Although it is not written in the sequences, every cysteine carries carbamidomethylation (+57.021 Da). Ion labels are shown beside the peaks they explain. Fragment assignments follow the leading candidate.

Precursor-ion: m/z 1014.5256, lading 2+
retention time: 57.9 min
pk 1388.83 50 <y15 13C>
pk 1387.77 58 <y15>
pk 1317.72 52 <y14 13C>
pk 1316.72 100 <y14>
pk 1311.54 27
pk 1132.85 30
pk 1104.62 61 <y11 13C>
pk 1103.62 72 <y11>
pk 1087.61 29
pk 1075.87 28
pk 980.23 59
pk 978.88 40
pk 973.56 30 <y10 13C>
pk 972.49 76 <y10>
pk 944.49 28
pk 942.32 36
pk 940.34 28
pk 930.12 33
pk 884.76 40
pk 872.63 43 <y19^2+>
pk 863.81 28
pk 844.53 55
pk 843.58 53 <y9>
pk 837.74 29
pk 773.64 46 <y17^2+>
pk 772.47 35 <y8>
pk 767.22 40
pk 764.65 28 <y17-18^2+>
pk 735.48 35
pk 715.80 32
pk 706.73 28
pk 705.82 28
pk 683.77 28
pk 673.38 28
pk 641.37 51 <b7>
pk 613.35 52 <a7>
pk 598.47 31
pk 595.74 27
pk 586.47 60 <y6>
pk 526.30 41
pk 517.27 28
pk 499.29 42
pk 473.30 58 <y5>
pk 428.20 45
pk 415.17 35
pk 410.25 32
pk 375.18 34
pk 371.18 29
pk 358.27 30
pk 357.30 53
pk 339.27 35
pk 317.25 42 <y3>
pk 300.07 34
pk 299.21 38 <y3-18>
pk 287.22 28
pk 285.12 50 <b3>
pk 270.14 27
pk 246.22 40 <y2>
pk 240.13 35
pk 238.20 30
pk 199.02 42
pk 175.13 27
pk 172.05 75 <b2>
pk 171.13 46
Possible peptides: {"GNLPTGTAGGVMEAGELGVAVK": 0.99}
Modified residues: none; Monoisotopic mass: 2027.0357 Da; Precursor error: +0.4 ppm; Share of listed intensity explained: 45%; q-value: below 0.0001; From protein: Transcription factor ETV6 (Etv6, P97360); Protein positions: 459-480; Species: Mus musculus; Neutral mass: 2027.037 Da; Residues whose order the peaks leave open: G1-N2, P4-T5, G6-T7, G9-V11, G15-E16, G18-V19, V21-K22

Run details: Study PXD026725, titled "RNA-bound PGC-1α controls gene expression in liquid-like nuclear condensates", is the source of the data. The sample analysed here came from Mus musculus. The proteins had been digested by trypsin. MS2 resolution: low (0.5 m/z tolerance).